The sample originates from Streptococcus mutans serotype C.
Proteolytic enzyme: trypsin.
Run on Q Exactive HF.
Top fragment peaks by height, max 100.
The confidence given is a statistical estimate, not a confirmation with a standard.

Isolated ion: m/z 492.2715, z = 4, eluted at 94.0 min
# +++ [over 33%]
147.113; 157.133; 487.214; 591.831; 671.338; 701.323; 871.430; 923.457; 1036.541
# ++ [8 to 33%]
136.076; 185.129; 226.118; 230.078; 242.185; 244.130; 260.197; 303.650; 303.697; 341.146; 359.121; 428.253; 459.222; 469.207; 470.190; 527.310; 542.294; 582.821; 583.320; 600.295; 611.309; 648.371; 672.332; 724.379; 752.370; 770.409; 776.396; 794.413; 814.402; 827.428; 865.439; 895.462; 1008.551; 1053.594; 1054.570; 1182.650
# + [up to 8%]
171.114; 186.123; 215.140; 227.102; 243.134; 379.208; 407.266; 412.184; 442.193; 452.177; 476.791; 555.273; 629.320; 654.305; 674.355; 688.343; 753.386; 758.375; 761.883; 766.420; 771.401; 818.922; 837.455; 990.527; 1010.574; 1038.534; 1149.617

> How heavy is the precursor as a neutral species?
Subtract 1.00728 from the m/z and multiply the result by 4: 1965.057 Da.

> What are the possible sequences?
AIKDNEIETIREFFLK
Confidence: 0.99
Could also be: none found

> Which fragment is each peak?
147.113 [y1], 157.133 [a2], 185.129 [b2], 215.140 [internal TI], 230.078 [internal DN], 242.185 [y2-H2O], 243.134 [internal EI], 244.130 [internal KD], 260.197 [y2], 359.121 [internal DNE], 407.266 [y3], 428.253 [b4], 476.791 [y7²⁺], 487.214 [internal KDNE], 527.310 [y8²⁺], 542.294 [b5], 582.821 [y9-H2O²⁺], 583.320 [y9-NH3²⁺], 591.831 [y9²⁺], 648.371 [y10²⁺], 654.305 [b6-NH3], 671.338 [b6], 771.401 [b13-H2O²⁺], 818.922 [y13-NH3²⁺], 827.428 [y13²⁺], 895.462 [b8-H2O], 1182.650 [y9]

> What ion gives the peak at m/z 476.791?
The identity of the m/z 476.791 peak is y7²⁺: the last 7 residues (IREFFLK), charge 2+.

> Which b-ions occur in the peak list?
b2, b4, b5 and b6.